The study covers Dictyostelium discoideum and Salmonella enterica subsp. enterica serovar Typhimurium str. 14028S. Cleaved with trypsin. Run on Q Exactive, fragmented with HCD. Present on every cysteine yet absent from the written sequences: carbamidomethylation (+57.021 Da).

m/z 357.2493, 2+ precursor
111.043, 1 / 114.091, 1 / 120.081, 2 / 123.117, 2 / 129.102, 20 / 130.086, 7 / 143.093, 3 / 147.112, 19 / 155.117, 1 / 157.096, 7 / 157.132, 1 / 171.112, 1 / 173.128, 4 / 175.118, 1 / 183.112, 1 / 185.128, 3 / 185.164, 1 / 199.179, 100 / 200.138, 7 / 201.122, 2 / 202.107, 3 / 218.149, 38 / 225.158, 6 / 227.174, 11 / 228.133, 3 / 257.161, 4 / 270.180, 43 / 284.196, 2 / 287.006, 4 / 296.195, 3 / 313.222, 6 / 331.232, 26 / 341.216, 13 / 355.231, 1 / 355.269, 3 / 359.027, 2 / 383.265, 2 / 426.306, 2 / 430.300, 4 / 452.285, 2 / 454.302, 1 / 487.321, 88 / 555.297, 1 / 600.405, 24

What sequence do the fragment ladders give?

From precursor m/z 357.2493 and charge 2+, the neutral mass comes to 712.484 Da.

Beginning at water plus a proton (19.018), read the y ions from the C-terminus:
y1 147.112: +128.094 = K
y2 218.149: +71.037 = A
y3 331.232: +113.083 = L/I
y4 430.300: +99.068 = V
y5 487.321: +57.021 = G
y6 600.405: +113.084 = L/I
MH+ - last y ion: 113.09 = L/I

The b series is read from the N-terminus and starts from a proton (1.007):
b2 227.174: +226.167 = possibly L/I + L/I
b3 284.196: +57.022 = G
b4 383.265: +99.069 = V
What remains between the final b ion and the whole peptide (MH+, less water)? 312.22 = possibly R + R

Answer: the peptide is LIGVLAK, with calculated mass 712.485 Da. Telling L from I takes more than these masses.

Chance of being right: 0.99
Annotated peaks: y1 147.11; y2 218.15; y3 331.23; y4 430.30; y5 487.32; y6 600.41; b2 227.17; b3 284.20; b4 383.27; y1-H2O 129.10; y1-NH3 130.09; y2-H2O 200.14; y2-NH3 201.12; y3-H2O 313.22; a2 199.18; a4 355.27; int GV 157.10; int LA-CO 157.13; int IG 171.11; int LA 185.13; int IGV 270.18; int GVLA 341.22